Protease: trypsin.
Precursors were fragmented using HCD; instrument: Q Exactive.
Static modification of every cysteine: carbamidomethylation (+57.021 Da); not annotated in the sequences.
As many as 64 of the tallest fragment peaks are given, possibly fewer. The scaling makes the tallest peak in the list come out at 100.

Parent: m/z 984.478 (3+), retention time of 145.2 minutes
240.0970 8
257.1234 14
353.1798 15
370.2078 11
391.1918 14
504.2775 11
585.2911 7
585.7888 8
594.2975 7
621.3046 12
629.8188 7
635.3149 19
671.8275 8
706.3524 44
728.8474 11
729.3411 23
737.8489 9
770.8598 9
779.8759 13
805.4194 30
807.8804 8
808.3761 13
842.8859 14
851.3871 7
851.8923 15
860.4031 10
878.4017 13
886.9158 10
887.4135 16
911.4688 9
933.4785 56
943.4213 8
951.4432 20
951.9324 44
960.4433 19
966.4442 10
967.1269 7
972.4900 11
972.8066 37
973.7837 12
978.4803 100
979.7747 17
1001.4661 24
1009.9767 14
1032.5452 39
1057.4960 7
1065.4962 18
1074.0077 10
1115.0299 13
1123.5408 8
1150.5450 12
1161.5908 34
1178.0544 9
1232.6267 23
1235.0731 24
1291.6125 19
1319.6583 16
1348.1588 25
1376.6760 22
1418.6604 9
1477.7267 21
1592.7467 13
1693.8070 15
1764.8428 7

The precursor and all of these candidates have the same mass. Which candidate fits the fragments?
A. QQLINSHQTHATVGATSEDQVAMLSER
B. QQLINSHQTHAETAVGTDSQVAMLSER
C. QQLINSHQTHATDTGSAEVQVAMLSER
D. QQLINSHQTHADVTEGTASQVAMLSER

The answer is QQLINSHQTHATDTGSAEVQVAMLSER, option C.

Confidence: 99%
Annotation:
391.1918 → y3 +SER
504.2775 → y4 +L
635.3149 → y5 +M
706.3524 → y6 +A
805.4194 → y7 +V
933.4785 → y8 +Q
1032.5452 → y9 +V
1161.5908 → y10 +E
1232.6267 → y11 +A
1319.6583 → y12 +S
1376.6760 → y13 +G
1477.7267 → y14 +T
1592.7467 → y15 +D
1693.8070 → y16 +T
1764.8428 → y17 +A
951.4432 → y18++ +H
1178.0544 → y22++
1235.0731 → y23++ +N
1291.6125 → y24++ +I
1348.1588 → y25++ +L
257.1234 → b2 +QQ
370.2078 → b3 +L
594.2975 → b10++
629.8188 → b11++ +A
737.8489 → b13++ +TD
860.4031 → b16++ +TGS
960.4433 → b18++ +AE
1009.9767 → b19++ +V
1074.0077 → b20++ +Q
1123.5408 → b21++ +V
1057.4960 → y20-NH3++
240.0970 → b2-NH3
353.1798 → b3-NH3
585.2911 → b10-H2O++
585.7888 → b10-NH3++
621.3046 → b11-NH3++
671.8275 → b12-NH3++
728.8474 → b13-H2O++
729.3411 → b13-NH3++
807.8804 → b15-H2O++
808.3761 → b15-NH3++
851.8923 → b16-NH3++
886.9158 → b17-H2O++
887.4135 → b17-NH3++
951.9324 → b18-NH3++
1001.4661 → b19-NH3++
1065.4962 → b20-NH3++
1115.0299 → b21-NH3++
1150.5450 → b22-NH3++
978.4803 → p-H2O+++